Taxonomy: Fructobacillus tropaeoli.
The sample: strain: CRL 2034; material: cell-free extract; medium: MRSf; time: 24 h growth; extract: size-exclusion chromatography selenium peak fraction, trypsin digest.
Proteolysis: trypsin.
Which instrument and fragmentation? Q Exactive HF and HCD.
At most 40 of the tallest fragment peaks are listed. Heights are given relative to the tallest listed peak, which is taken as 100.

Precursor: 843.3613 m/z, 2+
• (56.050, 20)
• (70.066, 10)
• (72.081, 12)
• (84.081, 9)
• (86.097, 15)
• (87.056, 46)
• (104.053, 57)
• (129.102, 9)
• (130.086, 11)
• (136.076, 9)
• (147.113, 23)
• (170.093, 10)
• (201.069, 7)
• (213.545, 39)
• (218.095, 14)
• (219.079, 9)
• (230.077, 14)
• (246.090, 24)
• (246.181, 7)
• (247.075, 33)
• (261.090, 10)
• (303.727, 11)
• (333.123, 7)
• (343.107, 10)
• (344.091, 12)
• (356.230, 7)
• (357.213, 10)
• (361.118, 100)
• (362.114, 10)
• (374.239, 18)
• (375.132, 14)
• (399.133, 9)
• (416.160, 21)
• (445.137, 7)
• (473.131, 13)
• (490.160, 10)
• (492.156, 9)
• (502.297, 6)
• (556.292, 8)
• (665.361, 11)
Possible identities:
1) MDNMEVADDYQQVK (prob. 99%)
Modified residues: none
Calculated mass: 1684.7073 Da
Precursor mass error: +0.5 ppm
Backbone bonds with an ion: 8 of 13
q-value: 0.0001
Source protein: Uncharacterized protein (FTRO_0070950, A0A3F3HCK9)
Residues: 1-14
Species: Fructobacillus tropaeoli
Observed mass: 1684.708 Da
Matched peaks:
m/z 147.113: y1+
m/z 246.181: y2+
m/z 374.239: y3+
m/z 502.297: y4+
m/z 665.361: y5+
m/z 247.075: b2+
m/z 361.118: b3+
m/z 492.156: b4+
m/z 129.102: y1-H2O+
m/z 130.086: y1-NH3+
m/z 356.230: y3-H2O+
m/z 357.213: y3-NH3+
m/z 343.107: b3-H2O+
m/z 344.091: b3-NH3+
m/z 219.079: a2+
m/z 333.123: a3+
m/z 218.095: int(NM-CO)
m/z 230.077: int(DN)
m/z 246.090: int(NM)
m/z 261.090: int(ME)
m/z 375.132: int(NME)
m/z 490.160: int(DNME)
m/z 72.081: imm. V
m/z 84.081: imm. K-NH3
m/z 87.056: imm. N
m/z 104.053: imm. M
m/z 136.076: imm. Y